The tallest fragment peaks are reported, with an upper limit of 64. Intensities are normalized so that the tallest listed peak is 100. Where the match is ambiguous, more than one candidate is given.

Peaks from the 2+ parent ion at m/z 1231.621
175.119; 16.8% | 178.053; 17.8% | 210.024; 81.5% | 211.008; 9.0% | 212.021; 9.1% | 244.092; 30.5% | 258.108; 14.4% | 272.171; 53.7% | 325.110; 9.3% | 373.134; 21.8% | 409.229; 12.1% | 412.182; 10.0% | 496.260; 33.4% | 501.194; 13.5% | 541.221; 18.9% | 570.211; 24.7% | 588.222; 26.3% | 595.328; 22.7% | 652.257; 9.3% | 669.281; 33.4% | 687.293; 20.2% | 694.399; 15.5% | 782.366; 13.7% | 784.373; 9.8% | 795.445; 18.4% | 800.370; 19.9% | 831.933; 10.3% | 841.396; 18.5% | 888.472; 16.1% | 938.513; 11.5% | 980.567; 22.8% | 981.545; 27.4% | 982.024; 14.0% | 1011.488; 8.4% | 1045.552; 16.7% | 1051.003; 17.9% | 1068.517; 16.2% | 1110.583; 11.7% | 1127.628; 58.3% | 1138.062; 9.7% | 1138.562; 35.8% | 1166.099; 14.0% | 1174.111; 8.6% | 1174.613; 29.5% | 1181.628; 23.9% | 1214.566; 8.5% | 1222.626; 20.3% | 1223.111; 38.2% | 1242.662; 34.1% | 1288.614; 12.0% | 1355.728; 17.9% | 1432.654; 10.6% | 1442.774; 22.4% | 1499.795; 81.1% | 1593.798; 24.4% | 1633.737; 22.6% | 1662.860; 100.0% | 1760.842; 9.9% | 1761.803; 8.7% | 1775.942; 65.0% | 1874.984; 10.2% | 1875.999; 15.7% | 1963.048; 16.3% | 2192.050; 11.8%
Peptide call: DQEQSVIYGSIDFGKTVVSHPR (very strong, 99%)
Molecular formula: C108H168N30O36 | Calculated monoisotopic mass: 2461.2238 Da | Intensity explained: 60% | Bond coverage: 20 of 21 | Residues whose order the peaks leave open: G14-K15
Labelled peaks:
175.12  y1
244.09  b2
258.11  internal QE
272.17  y2
373.13  b3
409.23  y3
496.26  y4
501.19  b4
570.21  b5-H2O
588.22  b5
595.33  y5
669.28  b6-H2O
687.29  b6
694.40  y6
782.37  b7-H2O
795.45  y7
800.37  b7
831.93  y15++
888.47  y16++
980.57  y9
1045.55  y19++
1127.63  y10
1174.11  y21++
1223.11  p-NH3++
1242.66  y11
1355.73  y12
1442.77  y13
1499.80  y14
1662.86  y15
1775.94  y16

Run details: Species listed for the study: Homo sapiens and Mus musculus. Proteins were cut into peptides with trypsin. Source instrument: Q Exactive.